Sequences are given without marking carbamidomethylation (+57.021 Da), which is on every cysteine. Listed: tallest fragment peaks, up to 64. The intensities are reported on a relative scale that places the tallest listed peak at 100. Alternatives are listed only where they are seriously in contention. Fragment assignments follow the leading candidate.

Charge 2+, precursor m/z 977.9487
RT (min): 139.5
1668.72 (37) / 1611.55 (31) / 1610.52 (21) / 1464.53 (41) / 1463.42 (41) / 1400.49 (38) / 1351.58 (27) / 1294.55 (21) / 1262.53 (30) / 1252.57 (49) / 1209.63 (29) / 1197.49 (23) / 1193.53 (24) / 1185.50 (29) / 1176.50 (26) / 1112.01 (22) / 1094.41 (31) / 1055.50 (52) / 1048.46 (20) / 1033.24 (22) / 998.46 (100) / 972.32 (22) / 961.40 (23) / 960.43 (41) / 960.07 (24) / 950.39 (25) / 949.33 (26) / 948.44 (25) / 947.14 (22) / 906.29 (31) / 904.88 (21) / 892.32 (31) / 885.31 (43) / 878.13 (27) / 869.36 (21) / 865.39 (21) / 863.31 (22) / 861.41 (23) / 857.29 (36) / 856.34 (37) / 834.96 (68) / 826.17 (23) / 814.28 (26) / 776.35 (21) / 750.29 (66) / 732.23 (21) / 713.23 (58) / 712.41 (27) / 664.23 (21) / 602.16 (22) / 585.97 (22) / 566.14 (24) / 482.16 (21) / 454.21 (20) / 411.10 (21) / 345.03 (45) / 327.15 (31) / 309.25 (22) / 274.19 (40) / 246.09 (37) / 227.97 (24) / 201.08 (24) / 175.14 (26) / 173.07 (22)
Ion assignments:
ion	m/z
b(3)	345.03
y(8)	960.43
y(13)	1463.42
y(13) isotope	1464.53
b(2)	274.19
a(2)	246.09
b(8)-H2O	906.29
b(3)-H2O	327.15
y(8) isotope	961.40
y(13)^2+	732.23
y(14)	1610.52
b(10)-H2O	1048.46
Peptide: SWAFSDTEAAM[Oxidation]AFTYLK 90%
PTMs: oxidation on M11
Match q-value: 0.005
Species: Mus musculus
Stretches of unproven order: S1-W2, S5-A9, A10-K17

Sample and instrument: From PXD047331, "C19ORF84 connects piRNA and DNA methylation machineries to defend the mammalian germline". The specimen is from Mus musculus. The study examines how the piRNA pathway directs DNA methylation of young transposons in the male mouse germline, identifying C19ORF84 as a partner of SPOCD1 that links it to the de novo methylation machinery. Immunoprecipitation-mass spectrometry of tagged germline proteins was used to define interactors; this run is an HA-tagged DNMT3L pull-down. For digestion, trypsin was used. For these measurements the instrument was Orbitrap Fusion Lumos and fragmentation was done by HCD. MS2 resolution: low (0.5 m/z tolerance).